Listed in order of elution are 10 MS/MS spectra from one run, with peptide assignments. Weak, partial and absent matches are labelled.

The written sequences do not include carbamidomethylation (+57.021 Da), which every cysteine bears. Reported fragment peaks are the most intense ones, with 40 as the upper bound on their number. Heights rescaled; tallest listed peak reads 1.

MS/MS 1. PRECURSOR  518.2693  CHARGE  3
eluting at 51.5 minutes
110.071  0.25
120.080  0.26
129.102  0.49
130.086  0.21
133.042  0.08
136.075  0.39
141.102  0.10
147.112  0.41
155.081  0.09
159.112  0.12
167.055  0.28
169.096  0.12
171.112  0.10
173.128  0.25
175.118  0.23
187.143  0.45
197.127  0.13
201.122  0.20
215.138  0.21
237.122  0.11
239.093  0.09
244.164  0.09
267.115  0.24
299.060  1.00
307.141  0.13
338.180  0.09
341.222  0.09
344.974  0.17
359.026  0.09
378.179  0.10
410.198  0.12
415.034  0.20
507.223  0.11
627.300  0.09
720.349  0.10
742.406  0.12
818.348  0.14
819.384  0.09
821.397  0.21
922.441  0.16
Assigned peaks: {"175.118": "y1 +R", "338.180": "y2 +Y", "627.300": "y10++", "720.349": "y12++ +SV", "201.122": "b2 +IS", "173.128": "a2", "136.075": "imm(Y)"}
Possible identities: {"ISVEEGETKIEYR": 0.90}
Modified residues: none
Calculated monoisotopic mass: 1551.7781 Da
Intensity explained: 17%
Cleavages seen: 5 of 12

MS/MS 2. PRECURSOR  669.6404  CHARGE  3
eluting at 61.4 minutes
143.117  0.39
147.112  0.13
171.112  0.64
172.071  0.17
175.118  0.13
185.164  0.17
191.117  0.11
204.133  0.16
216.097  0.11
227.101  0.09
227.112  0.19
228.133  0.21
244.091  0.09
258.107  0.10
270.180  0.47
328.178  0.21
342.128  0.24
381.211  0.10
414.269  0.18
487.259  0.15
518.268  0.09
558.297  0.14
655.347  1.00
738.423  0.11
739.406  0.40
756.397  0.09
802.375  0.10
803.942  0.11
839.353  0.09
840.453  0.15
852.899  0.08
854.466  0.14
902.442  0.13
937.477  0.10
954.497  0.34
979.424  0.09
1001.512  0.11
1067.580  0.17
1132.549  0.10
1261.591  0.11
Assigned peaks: {"147.112": "y1 +K", "381.211": "y3 +SF", "518.268": "y4 +H", "902.442": "y7 +QQQ", "1001.512": "y8 +V", "1132.549": "y9 +M", "1261.591": "y10 +E", "802.375": "y14++", "852.899": "y15++ +T", "172.071": "b3 +GGG"}
Possible identities: {"GGGMTGGEVEMVQQQHSFK": 0.90}
Modified residues: none
Calculated monoisotopic mass: 2005.8986 Da
Intensity explained: 15%
Cleavages seen: 10 of 18
Likely interfering peptide: AVVINTPNNPIGK, 2+, precursor 668.88. Ions: b2 171.112, y2 204.133, b3 270.180, y4 414.269, y7 739.406, y8 840.453, y9 954.497, y10 1067.580

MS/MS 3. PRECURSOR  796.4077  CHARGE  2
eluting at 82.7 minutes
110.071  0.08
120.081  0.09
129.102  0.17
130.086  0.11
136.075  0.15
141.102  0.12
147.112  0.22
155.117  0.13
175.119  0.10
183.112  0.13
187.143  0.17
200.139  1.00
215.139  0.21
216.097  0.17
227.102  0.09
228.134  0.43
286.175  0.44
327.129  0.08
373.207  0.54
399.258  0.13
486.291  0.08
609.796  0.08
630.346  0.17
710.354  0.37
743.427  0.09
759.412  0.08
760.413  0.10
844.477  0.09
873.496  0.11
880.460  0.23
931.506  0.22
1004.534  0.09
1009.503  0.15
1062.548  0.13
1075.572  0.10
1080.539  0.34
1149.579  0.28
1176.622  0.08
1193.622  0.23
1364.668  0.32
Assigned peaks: {"147.112": "y1 +K", "373.207": "y3 +PE", "486.291": "y4 +L", "630.346": "y6 +GS", "743.427": "y7 +L", "844.477": "y8 +T", "931.506": "y9 +S", "1062.548": "y10 +M", "1149.579": "y11 +S", "1364.668": "y13 +SQ", "228.134": "b2 +NI", "129.102": "y1-H2O", "130.086": "y1-NH3", "200.139": "a2", "216.097": "int. SQ", "227.102": "int. PE"}
Possible identities: {"NISQSMSTLGSLPEK": 0.90}
Modified residues: none
Calculated monoisotopic mass: 1590.7923 Da
Intensity explained: 52%
Cleavages seen: 10 of 14
Likely interfering peptide: TIAIIAEGIPEAHTR, 2+, precursor 796.44. Ions: y1 175.119, b2 215.139, b3 286.175, b4 399.258, y6 710.354, y8 880.460, y9 1009.503, y10 1080.539, y11 1193.622

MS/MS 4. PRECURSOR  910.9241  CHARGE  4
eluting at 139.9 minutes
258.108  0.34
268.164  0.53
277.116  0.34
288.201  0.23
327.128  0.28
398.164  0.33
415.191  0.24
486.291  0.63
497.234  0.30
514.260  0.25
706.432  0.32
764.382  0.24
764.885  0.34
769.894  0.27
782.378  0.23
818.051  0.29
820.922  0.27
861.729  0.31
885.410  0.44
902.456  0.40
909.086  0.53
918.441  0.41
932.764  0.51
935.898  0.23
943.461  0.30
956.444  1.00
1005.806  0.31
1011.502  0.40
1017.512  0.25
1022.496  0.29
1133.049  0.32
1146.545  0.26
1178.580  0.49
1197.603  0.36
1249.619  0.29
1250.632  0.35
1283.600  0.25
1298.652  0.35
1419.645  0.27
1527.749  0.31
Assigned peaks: {"1011.502": "y9", "1197.603": "y11 +SV", "1298.652": "y12 +T", "1527.749": "y14 +TQ", "764.382": "y14++", "820.922": "y15++ +L", "902.456": "y16++ +Y", "1133.049": "y20++", "415.191": "b4", "514.260": "b5 +V", "1419.645": "b26++", "1022.496": "y18-NH3++", "327.128": "b3-NH3", "398.164": "b4-NH3", "497.234": "b5-NH3", "782.378": "b8-H2O", "764.885": "y14++ 13C"}
Possible identities: {"QSQAVQSAFEGNEGFQEYLTQTSVAHLEEDAVK": 0.90}
Modified residues: none
Calculated monoisotopic mass: 3639.6965 Da
Intensity explained: 37%
Cleavages seen: 10 of 32

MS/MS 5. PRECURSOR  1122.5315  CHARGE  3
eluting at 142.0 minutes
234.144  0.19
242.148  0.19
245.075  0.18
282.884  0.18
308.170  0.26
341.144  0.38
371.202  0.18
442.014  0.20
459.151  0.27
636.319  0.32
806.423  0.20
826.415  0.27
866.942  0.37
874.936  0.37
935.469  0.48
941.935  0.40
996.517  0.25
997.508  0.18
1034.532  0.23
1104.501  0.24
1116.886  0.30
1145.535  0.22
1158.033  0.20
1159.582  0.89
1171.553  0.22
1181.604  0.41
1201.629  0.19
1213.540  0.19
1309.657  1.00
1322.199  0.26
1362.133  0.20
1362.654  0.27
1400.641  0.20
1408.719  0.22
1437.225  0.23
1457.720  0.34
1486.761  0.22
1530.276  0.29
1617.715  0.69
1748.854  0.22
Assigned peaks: {"234.144": "y2 +SK", "371.202": "y3 +H", "636.319": "y5 +HQ", "806.423": "y7 +AV", "935.469": "y8 +E", "1034.532": "y9 +V", "1181.604": "y10 +F", "1309.657": "y12 +GA", "1408.719": "y13 +V", "1748.854": "y16 +PEN", "874.936": "y16++", "826.415": "b8", "996.517": "b10 +GL", "1159.582": "b11 +Y", "1617.715": "b15", "1158.033": "b22-NH3++", "308.170": "int. LGH", "341.144": "int. PEN", "459.151": "int. PDMD"}
Possible identities: {"GYIANLGHGLYPDMDPENVGAFVEAVHQHSK": 0.90}
Modified residues: none
Calculated monoisotopic mass: 3364.5935 Da
Intensity explained: 58%
Cleavages seen: 13 of 30

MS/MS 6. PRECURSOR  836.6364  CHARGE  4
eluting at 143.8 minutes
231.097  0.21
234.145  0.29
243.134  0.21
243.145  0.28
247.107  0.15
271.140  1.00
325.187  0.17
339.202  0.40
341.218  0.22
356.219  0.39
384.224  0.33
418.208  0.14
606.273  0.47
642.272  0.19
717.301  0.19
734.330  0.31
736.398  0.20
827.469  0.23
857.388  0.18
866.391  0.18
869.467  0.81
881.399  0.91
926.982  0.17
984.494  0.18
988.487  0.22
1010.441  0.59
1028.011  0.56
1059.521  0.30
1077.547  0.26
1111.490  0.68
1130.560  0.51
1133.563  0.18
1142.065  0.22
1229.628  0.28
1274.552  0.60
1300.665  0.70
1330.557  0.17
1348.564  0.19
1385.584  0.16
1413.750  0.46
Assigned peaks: {"234.145": "y2 +SK", "606.273": "y5 +NEE", "734.330": "y6 +Q", "881.399": "y7 +F", "1010.441": "y8 +E", "1111.490": "y9 +T", "1274.552": "y10 +Y", "271.140": "b4", "384.224": "b5 +I", "866.391": "b17++", "717.301": "y6-NH3", "1385.584": "y11-NH3", "857.388": "b17-H2O++", "243.145": "a4", "231.097": "int. TE", "339.202": "int. PIQ"}
Possible identities: {"GAAAIFMM[Oxidation]QLDDHLGGSPIQYTEFQNEESK": 0.50, "GAAAIFM[Oxidation]MQLDDHLGGSPIQYTEFQNEESK": 0.40}
Localization is not certain.

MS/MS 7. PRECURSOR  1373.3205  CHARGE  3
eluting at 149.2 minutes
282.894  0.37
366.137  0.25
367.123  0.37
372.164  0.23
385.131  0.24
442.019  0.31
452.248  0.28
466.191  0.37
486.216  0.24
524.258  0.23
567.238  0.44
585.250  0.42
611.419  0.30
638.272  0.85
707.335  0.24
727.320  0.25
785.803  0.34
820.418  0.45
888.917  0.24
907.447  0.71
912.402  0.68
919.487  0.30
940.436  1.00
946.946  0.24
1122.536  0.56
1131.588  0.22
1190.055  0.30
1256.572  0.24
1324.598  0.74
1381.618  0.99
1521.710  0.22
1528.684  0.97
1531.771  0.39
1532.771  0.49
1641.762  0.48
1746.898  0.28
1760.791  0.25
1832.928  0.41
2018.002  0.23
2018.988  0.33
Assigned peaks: {"452.248": "y4", "940.436": "y8", "1324.598": "y12", "1381.618": "y13 +G", "1528.684": "y14 +F", "1641.762": "y15 +I", "486.216": "b4", "907.447": "b9", "1122.536": "b12 +SGA", "372.164": "int. WNA"}
Possible identities: {"LQEDPPAGVSGAPSENNIMVWNAVIFGPEGTPFEDGTFK": 0.60}

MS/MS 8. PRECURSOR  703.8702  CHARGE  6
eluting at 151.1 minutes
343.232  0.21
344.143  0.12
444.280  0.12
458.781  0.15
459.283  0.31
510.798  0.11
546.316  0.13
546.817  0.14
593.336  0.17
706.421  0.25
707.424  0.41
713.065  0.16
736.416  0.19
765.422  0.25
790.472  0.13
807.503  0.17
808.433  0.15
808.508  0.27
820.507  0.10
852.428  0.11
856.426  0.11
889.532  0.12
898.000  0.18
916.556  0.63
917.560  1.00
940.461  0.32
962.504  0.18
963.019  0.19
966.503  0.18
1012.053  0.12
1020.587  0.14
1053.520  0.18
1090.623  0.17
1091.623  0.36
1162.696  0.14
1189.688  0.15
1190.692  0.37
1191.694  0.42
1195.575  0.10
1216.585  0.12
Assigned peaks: {"343.232": "y3 +PVK", "790.472": "y7", "889.532": "y8 +V", "898.000": "y17++", "1012.053": "y19++ +VE", "736.416": "y21+++ +AL", "765.422": "y22+++ +S", "808.433": "y23+++ +E", "344.143": "b3 +IDD", "1195.575": "b11"}
Possible identities: {"IDDMLNVSGHLLSTAEVESALVEHEVVAEAAVVGRPHPVK": 0.90}
Modified residues: none
Calculated monoisotopic mass: 4217.1791 Da
Intensity explained: 18%
Cleavages seen: 10 of 39

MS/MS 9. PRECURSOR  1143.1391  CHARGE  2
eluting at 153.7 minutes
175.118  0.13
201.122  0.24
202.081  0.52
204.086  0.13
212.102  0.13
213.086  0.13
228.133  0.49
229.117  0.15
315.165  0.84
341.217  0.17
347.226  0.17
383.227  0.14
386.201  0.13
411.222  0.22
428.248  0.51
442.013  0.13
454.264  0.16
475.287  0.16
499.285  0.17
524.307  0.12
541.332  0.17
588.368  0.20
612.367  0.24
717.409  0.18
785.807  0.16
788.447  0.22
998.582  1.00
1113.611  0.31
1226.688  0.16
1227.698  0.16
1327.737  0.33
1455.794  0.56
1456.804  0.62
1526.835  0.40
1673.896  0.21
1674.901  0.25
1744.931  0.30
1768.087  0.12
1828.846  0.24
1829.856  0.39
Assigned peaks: {"347.226": "y3 +SIK", "475.287": "y4 +Q", "588.368": "y5 +L", "717.409": "y6 +E", "788.447": "y7 +A", "998.582": "y9 +PL", "1113.611": "y10 +D", "1226.688": "y11 +L", "1327.737": "y12 +T", "1455.794": "y14 +GA", "1526.835": "y15 +A", "1673.896": "y16 +F", "1744.931": "y17 +A", "202.081": "b2 +SN", "315.165": "b3 +L", "428.248": "b4 +L", "541.332": "b5 +L", "612.367": "b6 +A", "411.222": "b4-NH3", "524.307": "b5-NH3", "201.122": "int. SI", "213.086": "int. DP", "228.133": "int. NL", "229.117": "int. LD", "341.217": "int. NLL", "1227.698": "y11 13C", "1456.804": "y14 13C", "1674.901": "y16 13C"}
Possible identities: {"SNLLLAFAGATLDPLAELQSIK": 0.99}
Modified residues: none
Calculated monoisotopic mass: 2284.2678 Da
Intensity explained: 82%
Cleavages seen: 16 of 21

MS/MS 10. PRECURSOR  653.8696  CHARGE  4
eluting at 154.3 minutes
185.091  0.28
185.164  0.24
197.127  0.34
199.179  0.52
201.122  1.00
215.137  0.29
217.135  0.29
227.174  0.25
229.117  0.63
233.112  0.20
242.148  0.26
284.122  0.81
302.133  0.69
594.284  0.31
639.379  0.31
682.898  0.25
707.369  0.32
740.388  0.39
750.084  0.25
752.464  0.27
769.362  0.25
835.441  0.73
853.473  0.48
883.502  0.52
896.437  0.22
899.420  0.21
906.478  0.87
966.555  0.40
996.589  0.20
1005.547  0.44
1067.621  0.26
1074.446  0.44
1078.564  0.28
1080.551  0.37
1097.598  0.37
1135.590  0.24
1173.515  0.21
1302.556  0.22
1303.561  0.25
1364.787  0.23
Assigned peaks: {"639.379": "y5", "752.464": "y6 +L", "883.502": "y7 +M", "996.589": "y8 +I", "1067.621": "y9 +A", "1364.787": "y12 +PSI", "682.898": "y12++", "1078.564": "b11", "1135.590": "b12 +G", "853.473": "y16-NH3++"}
Possible identities: {"IGPVLSVSHGMGIPSIAIMLHELIK": 0.90}
Modified residues: none
Calculated monoisotopic mass: 2611.4594 Da
Intensity explained: 20%
Cleavages seen: 8 of 24

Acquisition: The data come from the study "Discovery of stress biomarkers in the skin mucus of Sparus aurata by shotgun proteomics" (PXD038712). The sample derives from Sparus aurata. The sample: material: skin mucus; treatment: hypoxia. The sample was digested using trypsin. MS instrument: Q Exactive.